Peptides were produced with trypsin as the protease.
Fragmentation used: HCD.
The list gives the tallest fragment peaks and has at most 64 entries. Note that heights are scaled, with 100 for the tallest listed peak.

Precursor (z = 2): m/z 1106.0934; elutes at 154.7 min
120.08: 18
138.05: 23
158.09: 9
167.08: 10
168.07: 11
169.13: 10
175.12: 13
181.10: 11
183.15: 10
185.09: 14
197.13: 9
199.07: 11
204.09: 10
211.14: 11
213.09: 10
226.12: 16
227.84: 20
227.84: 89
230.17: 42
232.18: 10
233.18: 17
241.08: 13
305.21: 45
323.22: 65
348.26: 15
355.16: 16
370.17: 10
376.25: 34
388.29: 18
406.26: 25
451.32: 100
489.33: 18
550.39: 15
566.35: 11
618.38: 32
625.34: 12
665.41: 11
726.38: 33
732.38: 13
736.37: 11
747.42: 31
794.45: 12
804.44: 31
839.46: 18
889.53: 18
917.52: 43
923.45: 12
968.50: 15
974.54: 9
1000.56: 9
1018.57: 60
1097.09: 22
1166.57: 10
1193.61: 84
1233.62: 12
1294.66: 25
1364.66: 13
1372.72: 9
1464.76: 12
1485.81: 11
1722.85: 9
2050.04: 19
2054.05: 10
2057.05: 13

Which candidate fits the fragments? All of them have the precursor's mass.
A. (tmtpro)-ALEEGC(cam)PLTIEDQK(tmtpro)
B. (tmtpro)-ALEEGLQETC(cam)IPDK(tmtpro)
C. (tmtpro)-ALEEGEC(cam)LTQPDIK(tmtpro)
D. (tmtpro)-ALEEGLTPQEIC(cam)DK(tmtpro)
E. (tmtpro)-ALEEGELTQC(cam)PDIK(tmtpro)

(tmtpro)-ALEEGLTPQEIC(cam)DK(tmtpro), candidate D. The b and y ions that match come to 8 for A, 11 for B, 8 for C, 18 for D and 8 for E.

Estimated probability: 0.99
Peak labels:
| m/z | ion |
|---|---|
| 451.32 | y1 |
| 566.35 | y2 |
| 726.38 | y3 |
| 839.46 | y4 |
| 968.50 | y5 |
| 1193.61 | y7 |
| 1294.66 | y8 |
| 1464.76 | y10 |
| 1722.85 | y12 |
| 376.25 | b1 |
| 489.33 | b2 |
| 618.38 | b3 |
| 747.42 | b4 |
| 804.44 | b5 |
| 917.52 | b6 |
| 1018.57 | b7 |
| 1372.72 | b10 |
| 1485.81 | b11 |
| 1000.56 | b7-H2O |
| 348.26 | a1 |
| 889.53 | a6 |
| 1097.09 | prec-H2O²⁺ |
| 226.12 | int PQ |
| 355.16 | int PQE |
| 305.21 | whole tag |